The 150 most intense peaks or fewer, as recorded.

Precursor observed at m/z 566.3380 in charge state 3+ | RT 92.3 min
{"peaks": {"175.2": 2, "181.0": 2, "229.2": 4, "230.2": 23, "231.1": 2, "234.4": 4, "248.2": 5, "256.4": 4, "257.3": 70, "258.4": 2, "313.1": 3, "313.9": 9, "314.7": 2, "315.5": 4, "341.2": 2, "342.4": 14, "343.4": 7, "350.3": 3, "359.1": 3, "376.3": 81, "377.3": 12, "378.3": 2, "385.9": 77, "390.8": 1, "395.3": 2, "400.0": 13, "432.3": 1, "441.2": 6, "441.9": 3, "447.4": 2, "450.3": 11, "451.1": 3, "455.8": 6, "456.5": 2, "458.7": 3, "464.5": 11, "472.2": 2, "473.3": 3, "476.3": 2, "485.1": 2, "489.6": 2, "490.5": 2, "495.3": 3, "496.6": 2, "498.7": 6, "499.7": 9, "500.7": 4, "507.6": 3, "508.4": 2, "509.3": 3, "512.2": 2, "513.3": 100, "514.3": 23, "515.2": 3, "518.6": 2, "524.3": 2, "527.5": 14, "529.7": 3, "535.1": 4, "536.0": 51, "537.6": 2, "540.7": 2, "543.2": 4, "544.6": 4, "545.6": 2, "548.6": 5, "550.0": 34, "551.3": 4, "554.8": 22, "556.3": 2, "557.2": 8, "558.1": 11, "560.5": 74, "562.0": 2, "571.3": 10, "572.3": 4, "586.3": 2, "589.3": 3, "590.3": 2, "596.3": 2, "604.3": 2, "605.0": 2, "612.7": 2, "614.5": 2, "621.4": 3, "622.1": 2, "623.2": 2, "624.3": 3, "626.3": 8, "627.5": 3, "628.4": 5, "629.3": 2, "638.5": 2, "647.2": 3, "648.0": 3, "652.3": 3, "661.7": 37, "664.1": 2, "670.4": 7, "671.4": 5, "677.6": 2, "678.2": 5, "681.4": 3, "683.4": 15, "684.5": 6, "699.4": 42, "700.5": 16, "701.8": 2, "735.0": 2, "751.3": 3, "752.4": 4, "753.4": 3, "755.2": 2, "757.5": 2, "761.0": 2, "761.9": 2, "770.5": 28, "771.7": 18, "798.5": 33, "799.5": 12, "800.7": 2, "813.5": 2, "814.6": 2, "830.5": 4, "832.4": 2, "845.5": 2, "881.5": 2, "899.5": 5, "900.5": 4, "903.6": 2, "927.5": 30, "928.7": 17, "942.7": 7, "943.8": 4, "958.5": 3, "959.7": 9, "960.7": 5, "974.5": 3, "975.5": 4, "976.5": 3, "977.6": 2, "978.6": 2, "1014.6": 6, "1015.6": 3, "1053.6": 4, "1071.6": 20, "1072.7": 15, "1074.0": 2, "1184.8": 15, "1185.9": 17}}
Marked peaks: 376.3 y1 +K(+229.16), 513.3 y2 +H, 257.3 y2++, 626.3 y3 +I, 313.9 y3++, 683.4 y4 +G, 342.4 y4++, 770.5 y5 +S, 385.9 y5++, 899.5 y6 +E, 450.3 y6++, 621.4 y10++, 571.3 b3 +(+229.16)-LLD, 628.4 b4 +G, 699.4 b5 +A, 798.5 b6 +V, 400.0 b6++, 927.5 b7 +E, 464.5 b7++, 1014.6 b8 +S, 1071.6 b9 +G, 1184.8 b10 +I, 661.7 b11++ +H, 495.3 y2-H2O, 1053.6 b9-H2O, 527.5 b9-H2O++, 560.5 precursor-H2O+++, 377.3 y1 isotope, 514.3 y2 isotope, 572.3 b3 isotope, 627.5 y3 isotope, 629.3 b4 isotope, 684.5 y4 isotope, 700.5 b5 isotope, 799.5 b6 isotope, 900.5 y6 isotope, 928.7 b7 isotope, 1015.6 b8 isotope, 1072.7 b9 isotope
Potential peptides:
* (+229.16)-LLDGAVESGIHK(+229.16) (firm, 99%)
Mods: a TMT 6/10/11-plex tag on the N-terminus and a TMT 6/10/11-plex tag on K12; Chemical formula: C70[13C]8H131N17[15N]2O22; Calculated monoisotopic mass: 1695.9925 Da; Precursor error: -0.2 ppm; Explained intensity: 64%; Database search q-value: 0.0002; Protein match: phosphoglycerate mutase (2,3-diphosphoglycerate-independent) (iPGM, A0SNX3); Position in protein: 152-163; Organism: Paratrimastix pyriformis

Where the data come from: Source species: Paratrimastix pyriformis. Experimental condition: material: cells; tmt channels: differential centrifugation subcellular fractions (LOPIT). The sample was digested using trypsin. Instrument = Orbitrap Fusion; fragmentation = CID. Fragment tolerance: 0.5 m/z.